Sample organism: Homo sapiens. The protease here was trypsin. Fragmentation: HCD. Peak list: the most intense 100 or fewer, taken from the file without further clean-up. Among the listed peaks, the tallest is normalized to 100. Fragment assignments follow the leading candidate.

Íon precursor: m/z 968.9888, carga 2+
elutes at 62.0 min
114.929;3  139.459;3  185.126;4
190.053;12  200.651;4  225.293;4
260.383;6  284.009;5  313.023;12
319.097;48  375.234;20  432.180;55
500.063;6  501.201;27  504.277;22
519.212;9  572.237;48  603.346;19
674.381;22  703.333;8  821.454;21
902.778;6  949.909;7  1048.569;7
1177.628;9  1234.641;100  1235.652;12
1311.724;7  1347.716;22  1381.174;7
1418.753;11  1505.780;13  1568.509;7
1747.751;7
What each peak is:
m/z 375.234: y3 +SIR
m/z 504.277: y4 +E
m/z 603.346: y5 +V
m/z 674.381: y6 +A
m/z 821.454: y7 +F
m/z 1048.569: y9 +QV
m/z 1177.628: y10 +E
m/z 1234.641: y11 +G
m/z 1347.716: y12 +I
m/z 1418.753: y13 +A
m/z 1505.780: y14 +S
m/z 190.053: b1 +(+42.01)-M(+15.99)
m/z 319.097: b2 +E
m/z 432.180: b3 +L
m/z 519.212: b4 +S
m/z 703.333: b6 +AI
m/z 501.201: b4-H2O
m/z 572.237: b5-H2O
m/z 185.126: int(AI)
m/z 1235.652: y11+i
Putative peptide: (+42.01)-M(+15.99)ELSAIGEQVFAVESIR, firm, 99%
Modifications: acetylation on the N-terminus and oxidation on M1
Theoretical neutral mass: 1935.9612 Da
Precursor neutral mass: 1935.963 Da
Order not fixed by the main ion series: Q9-V10, S15-R17